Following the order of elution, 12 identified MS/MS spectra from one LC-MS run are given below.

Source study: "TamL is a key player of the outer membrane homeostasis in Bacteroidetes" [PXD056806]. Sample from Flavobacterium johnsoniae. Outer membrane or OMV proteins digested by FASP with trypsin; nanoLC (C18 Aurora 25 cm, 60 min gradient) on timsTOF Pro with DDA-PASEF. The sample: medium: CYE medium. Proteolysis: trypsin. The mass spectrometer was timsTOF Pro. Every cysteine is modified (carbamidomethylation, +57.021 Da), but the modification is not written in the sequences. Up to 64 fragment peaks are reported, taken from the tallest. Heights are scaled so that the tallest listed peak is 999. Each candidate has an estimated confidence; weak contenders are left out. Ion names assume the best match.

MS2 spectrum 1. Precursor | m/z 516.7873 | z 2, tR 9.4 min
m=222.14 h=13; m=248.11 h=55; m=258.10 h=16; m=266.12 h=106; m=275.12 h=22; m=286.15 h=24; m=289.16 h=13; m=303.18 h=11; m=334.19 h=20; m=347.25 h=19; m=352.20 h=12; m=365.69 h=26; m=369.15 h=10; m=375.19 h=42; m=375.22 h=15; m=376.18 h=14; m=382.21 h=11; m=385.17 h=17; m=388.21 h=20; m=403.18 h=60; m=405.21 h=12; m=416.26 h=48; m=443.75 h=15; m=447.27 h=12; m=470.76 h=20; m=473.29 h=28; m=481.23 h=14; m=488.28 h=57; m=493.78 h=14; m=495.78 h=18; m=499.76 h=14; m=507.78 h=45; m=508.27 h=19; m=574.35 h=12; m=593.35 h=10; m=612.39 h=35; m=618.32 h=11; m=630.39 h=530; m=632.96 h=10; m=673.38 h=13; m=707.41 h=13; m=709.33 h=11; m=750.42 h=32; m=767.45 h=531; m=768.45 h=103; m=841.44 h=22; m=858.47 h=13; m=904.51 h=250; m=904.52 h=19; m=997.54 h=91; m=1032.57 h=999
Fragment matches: 303.18 y2 +QR, 416.26 y3 +L, 630.39 y5 +IT, 767.45 y6 +H, 904.51 y7 +H, 488.28 y8²⁺ +A, 266.12 b3 +GAH, 403.18 b4 +H, 858.47 b8, 286.15 y2-NH3, 612.39 y5-H2O, 750.42 y6-NH3, 375.22 y6-H2O²⁺, 443.75 y7-H2O²⁺, 248.11 b3-H2O, 385.17 b4-H2O, 841.44 b8-NH3, 507.78 precursor-H2O²⁺, 508.27 precursor-NH3²⁺, 1032.57 precursor, 275.12 HH internal, 352.20 HIT internal, 388.21 HHI internal
Match: GAHHITLQR
Estimated confidence: 99%

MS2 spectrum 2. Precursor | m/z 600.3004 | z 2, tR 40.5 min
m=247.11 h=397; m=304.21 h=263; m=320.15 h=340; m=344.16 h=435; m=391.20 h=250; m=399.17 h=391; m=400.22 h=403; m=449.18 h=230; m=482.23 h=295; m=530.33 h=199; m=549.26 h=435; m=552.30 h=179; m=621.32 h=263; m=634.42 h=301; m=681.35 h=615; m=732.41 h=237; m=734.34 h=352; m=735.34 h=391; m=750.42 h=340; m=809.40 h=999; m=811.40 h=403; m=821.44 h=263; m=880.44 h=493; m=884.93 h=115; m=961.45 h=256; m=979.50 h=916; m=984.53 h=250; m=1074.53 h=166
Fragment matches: 552.30 y4, 681.35 y5 +E, 809.40 y7 +GA, 880.44 y8 +A, 979.50 y9 +V, 320.15 b3 +GYV, 391.20 b4 +A
Match: GYVAGAELEYK
Estimated confidence: 99%

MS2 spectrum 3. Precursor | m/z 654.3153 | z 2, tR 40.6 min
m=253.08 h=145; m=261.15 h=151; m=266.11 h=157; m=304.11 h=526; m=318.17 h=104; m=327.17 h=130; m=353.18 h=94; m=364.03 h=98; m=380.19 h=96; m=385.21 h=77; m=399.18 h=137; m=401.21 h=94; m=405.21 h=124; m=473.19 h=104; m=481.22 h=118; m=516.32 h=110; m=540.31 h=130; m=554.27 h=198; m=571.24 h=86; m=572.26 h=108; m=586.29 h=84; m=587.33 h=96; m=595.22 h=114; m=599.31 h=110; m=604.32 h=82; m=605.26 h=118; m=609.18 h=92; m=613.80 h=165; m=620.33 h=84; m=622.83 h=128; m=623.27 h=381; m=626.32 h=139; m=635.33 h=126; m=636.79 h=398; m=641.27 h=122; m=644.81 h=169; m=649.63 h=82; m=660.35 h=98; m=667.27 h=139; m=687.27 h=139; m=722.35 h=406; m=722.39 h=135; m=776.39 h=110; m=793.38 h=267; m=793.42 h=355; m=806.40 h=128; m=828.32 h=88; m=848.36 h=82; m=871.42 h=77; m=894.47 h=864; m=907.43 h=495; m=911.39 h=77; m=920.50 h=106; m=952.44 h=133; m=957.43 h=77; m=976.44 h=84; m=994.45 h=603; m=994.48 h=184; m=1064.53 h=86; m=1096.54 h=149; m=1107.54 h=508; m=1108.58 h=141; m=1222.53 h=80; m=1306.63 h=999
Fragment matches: 623.27 y5, 722.35 y6 +V, 793.38 y7 +A, 907.43 y8 +N, 994.45 y9 +S, 1107.54 y10 +I, 554.27 y10²⁺, 401.21 b4, 586.29 b6 +NA, 605.26 y5-H2O, 976.44 y9-H2O
Match: AEISNAVSEMEK
Estimated confidence: 99%

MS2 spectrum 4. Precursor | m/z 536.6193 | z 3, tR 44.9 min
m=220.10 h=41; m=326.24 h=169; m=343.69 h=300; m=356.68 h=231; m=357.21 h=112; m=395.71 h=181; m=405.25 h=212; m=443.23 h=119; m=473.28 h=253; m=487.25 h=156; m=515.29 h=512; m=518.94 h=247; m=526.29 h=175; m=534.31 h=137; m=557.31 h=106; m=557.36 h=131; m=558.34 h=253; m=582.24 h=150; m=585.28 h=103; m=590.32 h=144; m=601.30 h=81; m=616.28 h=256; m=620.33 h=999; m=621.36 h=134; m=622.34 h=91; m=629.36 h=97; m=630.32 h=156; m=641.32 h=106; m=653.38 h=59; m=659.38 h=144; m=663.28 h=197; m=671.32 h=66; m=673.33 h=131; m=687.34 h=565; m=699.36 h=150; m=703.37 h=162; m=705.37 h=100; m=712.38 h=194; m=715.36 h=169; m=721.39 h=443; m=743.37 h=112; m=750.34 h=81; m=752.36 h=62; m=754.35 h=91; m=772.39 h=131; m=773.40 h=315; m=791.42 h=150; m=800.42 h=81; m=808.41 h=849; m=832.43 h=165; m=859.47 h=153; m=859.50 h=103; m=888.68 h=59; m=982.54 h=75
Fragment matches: 620.33 y6, 721.39 y7 +T, 808.41 y8 +S, 515.29 b5, 630.32 b6 +D, 687.34 b7 +G, 800.42 b8 +L, 703.37 y7-H2O, 395.71 y8-H2O²⁺, 601.30 b13-H2O²⁺
Match: KAAPFDGLSTSGSITR
Estimated confidence: 90%

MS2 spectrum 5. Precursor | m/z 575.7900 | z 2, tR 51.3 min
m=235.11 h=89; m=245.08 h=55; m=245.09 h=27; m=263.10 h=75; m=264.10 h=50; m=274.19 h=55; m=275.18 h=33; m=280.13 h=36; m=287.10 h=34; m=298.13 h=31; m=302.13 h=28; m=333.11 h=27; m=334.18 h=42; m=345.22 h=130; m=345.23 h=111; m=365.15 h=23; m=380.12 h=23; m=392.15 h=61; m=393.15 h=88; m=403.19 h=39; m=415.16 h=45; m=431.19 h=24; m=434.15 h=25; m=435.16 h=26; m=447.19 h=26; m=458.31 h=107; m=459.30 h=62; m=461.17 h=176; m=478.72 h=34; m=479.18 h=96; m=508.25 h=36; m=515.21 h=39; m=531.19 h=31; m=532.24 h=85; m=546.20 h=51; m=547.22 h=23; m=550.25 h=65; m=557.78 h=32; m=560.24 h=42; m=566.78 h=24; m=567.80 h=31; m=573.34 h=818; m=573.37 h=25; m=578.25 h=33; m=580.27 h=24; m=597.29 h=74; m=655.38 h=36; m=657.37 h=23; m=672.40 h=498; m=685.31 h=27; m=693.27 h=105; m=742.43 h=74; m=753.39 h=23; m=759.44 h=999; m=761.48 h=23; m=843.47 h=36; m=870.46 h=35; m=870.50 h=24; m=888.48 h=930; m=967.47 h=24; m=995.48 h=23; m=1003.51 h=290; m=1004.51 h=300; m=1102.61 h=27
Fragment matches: 274.19 y2 +VR, 345.23 y3 +A, 458.31 y4 +I, 573.34 y5 +D, 672.40 y6 +V, 759.44 y7 +S, 888.48 y8 +E, 1003.51 y9 +D, 263.10 b2 +FD, 392.15 b3 +E, 479.18 b4 +S, 578.25 b5 +V, 693.27 b6 +D, 655.38 y6-NH3, 870.46 y8-H2O, 245.09 b2-H2O, 461.17 b4-H2O, 560.24 b5-H2O, 235.11 a2, 550.25 a5, 566.78 precursor-H2O²⁺, 245.08 DE internal, 302.13 SVD internal, 1004.51 y9 13C
Match: FDESVDIAVR
Estimated confidence: 99%

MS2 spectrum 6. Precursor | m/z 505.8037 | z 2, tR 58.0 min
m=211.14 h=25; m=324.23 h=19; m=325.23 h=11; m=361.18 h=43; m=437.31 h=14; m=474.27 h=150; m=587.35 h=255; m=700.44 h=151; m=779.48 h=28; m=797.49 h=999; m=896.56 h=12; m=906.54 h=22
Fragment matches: 361.18 y3 +GER, 474.27 y4 +L, 587.35 y5 +I, 700.44 y6 +L, 797.49 y7 +P, 896.56 y8 +V, 779.48 y7-H2O, 211.14 PL internal, 324.23 PLI internal, 437.31 PLIL internal
Match: NVPLILGER
Estimated confidence: 99%

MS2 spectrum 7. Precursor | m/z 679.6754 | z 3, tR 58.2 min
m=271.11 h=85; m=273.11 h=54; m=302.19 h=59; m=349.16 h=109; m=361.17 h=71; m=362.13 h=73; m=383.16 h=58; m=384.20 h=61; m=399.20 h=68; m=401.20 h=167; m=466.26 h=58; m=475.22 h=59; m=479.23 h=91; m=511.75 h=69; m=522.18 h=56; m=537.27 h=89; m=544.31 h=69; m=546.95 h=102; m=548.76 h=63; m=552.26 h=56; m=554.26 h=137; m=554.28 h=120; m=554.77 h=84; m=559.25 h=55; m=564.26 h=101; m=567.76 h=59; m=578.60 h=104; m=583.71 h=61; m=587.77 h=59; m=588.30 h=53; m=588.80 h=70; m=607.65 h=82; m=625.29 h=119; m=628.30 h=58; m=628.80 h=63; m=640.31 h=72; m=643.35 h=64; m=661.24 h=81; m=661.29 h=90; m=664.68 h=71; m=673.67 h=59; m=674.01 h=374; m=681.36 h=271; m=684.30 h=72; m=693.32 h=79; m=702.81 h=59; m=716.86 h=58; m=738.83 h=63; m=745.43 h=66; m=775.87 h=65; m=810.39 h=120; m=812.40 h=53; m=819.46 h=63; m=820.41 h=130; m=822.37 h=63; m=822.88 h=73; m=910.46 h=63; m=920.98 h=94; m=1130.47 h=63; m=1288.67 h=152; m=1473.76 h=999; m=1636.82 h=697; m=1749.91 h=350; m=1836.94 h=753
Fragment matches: 466.26 y9²⁺, 588.30 y11²⁺ +DE, 1288.67 y12 +L, 1473.76 y14 +NA, 1636.82 y15 +Y, 1749.91 y16 +L, 1836.94 y17 +S, 401.20 b4, 564.26 b5 +Y, 810.39 y15-NH3²⁺, 910.46 y17-NH3²⁺, 661.29 b6-NH3, 673.67 precursor-H2O³⁺, 588.80 y11²⁺ 13C
Match: AESLYNALDESVKNTTPGK
Estimated confidence: 90%

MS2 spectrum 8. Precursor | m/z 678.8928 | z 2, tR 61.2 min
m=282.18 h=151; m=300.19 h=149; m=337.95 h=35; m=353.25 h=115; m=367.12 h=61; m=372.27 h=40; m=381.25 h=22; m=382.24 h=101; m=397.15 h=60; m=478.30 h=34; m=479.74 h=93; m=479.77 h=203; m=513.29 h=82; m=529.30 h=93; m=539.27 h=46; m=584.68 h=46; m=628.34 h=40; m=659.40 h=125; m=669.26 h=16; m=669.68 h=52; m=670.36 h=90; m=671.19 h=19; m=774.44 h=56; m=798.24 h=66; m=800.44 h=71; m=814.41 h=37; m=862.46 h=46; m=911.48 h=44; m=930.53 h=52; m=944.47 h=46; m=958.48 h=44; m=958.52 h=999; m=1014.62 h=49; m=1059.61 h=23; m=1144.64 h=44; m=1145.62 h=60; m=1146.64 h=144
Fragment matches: 659.40 y7, 774.44 y8 +D, 958.52 y10 +PS, 479.77 y10²⁺, 529.30 y11²⁺ +V, 1144.64 y12 +S, 300.19 b3 +LVS, 282.18 b3-H2O, 381.25 b4-H2O, 478.30 b5-H2O
Match: LVSVPSDTALGGLK
Estimated confidence: 90%

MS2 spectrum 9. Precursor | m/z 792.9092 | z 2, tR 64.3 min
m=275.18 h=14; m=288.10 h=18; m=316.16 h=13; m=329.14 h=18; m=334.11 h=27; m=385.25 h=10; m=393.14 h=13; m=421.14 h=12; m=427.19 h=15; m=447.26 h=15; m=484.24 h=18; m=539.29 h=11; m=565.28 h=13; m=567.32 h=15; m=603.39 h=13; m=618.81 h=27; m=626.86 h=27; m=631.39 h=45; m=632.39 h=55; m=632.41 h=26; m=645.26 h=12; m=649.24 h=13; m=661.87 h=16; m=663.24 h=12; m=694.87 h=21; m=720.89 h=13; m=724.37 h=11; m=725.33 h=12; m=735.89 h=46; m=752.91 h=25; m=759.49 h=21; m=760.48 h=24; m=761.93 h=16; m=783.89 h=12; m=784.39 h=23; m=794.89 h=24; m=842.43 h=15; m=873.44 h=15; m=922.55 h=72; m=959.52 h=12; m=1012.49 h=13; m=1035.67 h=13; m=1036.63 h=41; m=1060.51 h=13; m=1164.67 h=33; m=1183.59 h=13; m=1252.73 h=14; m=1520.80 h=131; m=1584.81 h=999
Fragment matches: 631.39 y5, 759.49 y6 +K, 922.55 y7 +Y, 1164.67 y9 +EL, 661.87 y11²⁺ +AS, 334.11 b3 +DM(+15.99)A, 421.14 b4 +S, 645.26 b6-H2O, 393.14 a4, 783.89 precursor-H2O²⁺, 784.39 precursor-NH3²⁺, 1584.81 precursor
Match: DM(+15.99)ASELYKPFVIR
Estimated confidence: 90%

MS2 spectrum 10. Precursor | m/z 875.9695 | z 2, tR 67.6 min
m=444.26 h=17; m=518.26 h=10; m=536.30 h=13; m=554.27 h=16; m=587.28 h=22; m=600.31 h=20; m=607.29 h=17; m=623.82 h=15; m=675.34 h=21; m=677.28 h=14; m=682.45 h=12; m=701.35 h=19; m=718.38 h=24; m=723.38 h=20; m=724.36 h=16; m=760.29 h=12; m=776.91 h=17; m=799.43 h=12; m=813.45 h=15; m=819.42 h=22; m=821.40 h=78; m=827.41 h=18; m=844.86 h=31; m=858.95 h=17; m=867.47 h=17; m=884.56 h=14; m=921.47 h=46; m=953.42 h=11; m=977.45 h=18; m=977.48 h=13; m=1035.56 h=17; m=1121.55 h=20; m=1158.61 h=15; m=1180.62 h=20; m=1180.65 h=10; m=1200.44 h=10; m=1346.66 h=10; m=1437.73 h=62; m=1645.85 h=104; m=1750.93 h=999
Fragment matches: 821.40 y7, 1180.62 y10 +FLV, 1437.73 y12 +EQ, 819.42 y14²⁺ +SL, 718.38 b6, 701.35 b6-NH3, 813.45 b7-H2O, 1750.93 precursor
Match: ISLEQFLVSKNESEK
Estimated confidence: 90%

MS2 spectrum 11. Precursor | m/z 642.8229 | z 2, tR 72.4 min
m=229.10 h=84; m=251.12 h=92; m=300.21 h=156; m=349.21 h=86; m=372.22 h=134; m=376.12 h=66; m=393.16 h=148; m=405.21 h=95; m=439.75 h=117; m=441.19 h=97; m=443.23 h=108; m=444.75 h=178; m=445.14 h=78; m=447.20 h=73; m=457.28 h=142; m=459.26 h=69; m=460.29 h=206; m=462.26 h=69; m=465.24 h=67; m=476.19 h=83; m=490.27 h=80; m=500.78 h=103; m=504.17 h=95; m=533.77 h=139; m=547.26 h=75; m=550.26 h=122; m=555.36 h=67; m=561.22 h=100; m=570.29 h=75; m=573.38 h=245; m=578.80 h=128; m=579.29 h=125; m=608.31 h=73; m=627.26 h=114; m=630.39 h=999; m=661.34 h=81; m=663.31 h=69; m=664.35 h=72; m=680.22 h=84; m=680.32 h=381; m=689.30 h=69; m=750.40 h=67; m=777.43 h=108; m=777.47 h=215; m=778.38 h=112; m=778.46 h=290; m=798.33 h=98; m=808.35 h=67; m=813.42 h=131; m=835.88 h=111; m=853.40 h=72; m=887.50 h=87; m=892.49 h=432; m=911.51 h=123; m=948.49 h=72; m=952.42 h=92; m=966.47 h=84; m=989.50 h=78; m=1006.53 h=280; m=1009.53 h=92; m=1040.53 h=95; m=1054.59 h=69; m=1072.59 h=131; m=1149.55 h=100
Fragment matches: 460.29 y4, 573.38 y5 +L, 630.39 y6 +G, 777.47 y7 +F, 892.49 y8 +D, 1006.53 y9 +N, 393.16 b3 +FMN, 555.36 y5-H2O, 989.50 y9-NH3, 251.12 a2
Match: FMNDFGLITAR
Estimated confidence: 99%

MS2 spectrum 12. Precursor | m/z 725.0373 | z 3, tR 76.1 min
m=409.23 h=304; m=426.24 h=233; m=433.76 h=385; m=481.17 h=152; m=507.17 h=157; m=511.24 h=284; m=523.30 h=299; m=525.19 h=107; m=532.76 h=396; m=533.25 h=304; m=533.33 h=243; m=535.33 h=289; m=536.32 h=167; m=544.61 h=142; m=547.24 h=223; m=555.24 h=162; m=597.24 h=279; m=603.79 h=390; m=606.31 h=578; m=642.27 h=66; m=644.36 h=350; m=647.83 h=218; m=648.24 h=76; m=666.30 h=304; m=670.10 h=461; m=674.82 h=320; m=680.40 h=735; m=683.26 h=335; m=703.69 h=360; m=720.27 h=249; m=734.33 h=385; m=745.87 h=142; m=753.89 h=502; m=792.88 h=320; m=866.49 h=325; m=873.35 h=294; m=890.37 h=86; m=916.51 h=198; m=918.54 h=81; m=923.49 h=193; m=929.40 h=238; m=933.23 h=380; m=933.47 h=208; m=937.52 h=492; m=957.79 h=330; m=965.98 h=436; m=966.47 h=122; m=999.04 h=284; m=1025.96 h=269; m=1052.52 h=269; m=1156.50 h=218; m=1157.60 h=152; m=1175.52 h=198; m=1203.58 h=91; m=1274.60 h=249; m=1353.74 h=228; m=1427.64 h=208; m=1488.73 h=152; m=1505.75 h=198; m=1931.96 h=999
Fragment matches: 533.33 y5, 680.40 y6 +F, 866.49 y7 +W, 937.52 y8 +A, 1505.75 y14, 965.98 y18²⁺, 1488.73 y14-NH3, 536.32 b5-H2O, 933.47 b9-H2O
Match: EIPTINPDANGNAWFVSSIK
Estimated confidence: 90%